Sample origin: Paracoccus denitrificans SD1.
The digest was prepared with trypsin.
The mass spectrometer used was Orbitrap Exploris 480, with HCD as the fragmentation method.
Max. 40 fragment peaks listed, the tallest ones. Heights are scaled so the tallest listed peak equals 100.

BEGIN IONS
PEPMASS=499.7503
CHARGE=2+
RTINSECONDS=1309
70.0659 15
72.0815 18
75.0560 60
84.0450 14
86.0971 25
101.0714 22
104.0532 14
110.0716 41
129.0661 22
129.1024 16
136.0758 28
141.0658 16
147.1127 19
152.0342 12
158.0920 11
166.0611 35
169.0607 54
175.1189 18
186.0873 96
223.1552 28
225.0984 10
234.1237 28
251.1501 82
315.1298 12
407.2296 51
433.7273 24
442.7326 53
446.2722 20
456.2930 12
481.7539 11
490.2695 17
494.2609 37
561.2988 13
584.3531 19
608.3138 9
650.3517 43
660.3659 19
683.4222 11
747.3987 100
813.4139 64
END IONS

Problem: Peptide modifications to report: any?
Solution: No.

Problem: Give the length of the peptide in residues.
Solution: Residue count: 9.

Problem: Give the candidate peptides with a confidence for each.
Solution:
1) GQYGVSPYK (secure)

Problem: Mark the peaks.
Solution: {"Imm-P": 70.0659, "Imm-V": 72.0815, "Imm-Q-NH3": 84.0450, "Imm-Q": 101.0714, "y1-H2O": 129.1024, "Imm-Y": 136.0758, "y1": 147.1127, "a2": 158.0920, "b2-NH3": 169.0607, "b2": 186.0873, "y3": 407.2296, "y4": 494.2609, "y6": 650.3517, "y7": 813.4139}
Likely interfering peptide: ADQVQAPIR (2+), giving y1 175.1189, b3 315.1298, y4 456.2930, y5 584.3531, y6 683.4222